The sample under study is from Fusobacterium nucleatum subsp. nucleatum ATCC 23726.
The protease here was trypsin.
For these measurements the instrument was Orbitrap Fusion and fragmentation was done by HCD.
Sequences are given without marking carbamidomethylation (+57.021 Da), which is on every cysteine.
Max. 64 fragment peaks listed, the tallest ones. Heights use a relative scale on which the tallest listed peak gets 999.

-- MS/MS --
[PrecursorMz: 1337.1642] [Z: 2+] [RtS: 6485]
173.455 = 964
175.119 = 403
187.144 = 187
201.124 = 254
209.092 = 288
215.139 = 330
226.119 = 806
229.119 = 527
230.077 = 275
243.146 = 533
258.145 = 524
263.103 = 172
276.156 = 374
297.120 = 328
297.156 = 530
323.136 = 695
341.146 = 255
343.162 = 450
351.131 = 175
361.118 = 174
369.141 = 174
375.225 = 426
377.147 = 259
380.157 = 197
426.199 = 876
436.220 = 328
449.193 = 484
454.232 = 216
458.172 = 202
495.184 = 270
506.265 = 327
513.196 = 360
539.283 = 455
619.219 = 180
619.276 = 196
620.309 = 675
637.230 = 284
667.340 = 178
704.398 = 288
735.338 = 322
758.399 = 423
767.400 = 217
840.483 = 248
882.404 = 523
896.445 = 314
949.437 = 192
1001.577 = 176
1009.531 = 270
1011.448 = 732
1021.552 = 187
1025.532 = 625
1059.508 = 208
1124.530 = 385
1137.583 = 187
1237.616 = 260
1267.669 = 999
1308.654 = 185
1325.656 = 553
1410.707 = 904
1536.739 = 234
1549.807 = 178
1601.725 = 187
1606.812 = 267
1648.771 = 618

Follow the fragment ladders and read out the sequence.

The neutral mass is 2672.314 Da for the 2+ precursor at m/z 1337.1642.

y fragments, read from the C-terminus, starting with one water and one proton (19.018):
y2 276.156: +257.138 = possibly E + K, or R + T (order not shown)
y3 375.225: +99.069 = V
y4 506.265: +131.040 = M
y5 620.309: +114.044 = N
y6 735.338: +115.029 = D
y7 882.404: +147.066 = F
y8 1011.448: +129.044 = E
y9 1124.530: +113.082 = L/I
y10 1237.616: +113.086 = L/I
y11 1308.654: +71.038 = A
y13 1536.739: +228.085 = possibly M + P, or N + N (order not shown)
How far from the last y ion to MH+? 1136.58 = residues left unassigned

b series | from N-terminus | start H+ (1.007):
b2 229.119: +228.112 = possibly D + L/I, or E + V, or M + P (order not shown)
b3 343.162: +114.043 = N
b ion 767.400: +424.238 = residues left unassigned
b ion 896.445: +129.045 = E
b ion 1009.531: +113.086 = L/I
b ion 1137.583: +128.052 = Q
b ion 1549.807: +412.224 = residues left unassigned

What the steps support is [228.112]N[424.238]ELQ[228.085]ALLEFDNMV[257.138]; they leave the rest open. L is written for L/I.

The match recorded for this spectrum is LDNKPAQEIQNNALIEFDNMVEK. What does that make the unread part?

228.112 = LD (calculated 228.111)
424.238 = KPAQ (calculated 424.243)
228.085 = NN (calculated 228.086)
257.138 = EK (calculated 257.138)
The whole peptide comes to 2672.312 Da, against 2672.314 measured.

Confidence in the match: 0.99
Peak identities: 426.199 -> internal PAQE, 1011.448 -> y8, 620.309 -> y5, 297.156 -> internal PAQ, 229.119 -> b2, 258.145 -> y2-H2O, 882.404 -> y7, 539.283 -> internal PAQEI, 343.162 -> b3, 375.225 -> y3, 1124.530 -> y9, 276.156 -> y2, 506.265 -> y4, 735.338 -> y6, 896.445 -> b8, 1009.531 -> b9, 1237.616 -> y10, 377.147 -> internal FDN, 201.124 -> a2, 1536.739 -> y13, 767.400 -> b7, 454.232 -> b4-NH3, 1137.583 -> b10, 1308.654 -> y11, 667.340 -> internal PAQEIQ, 1549.807 -> b14, 361.118 -> internal DNM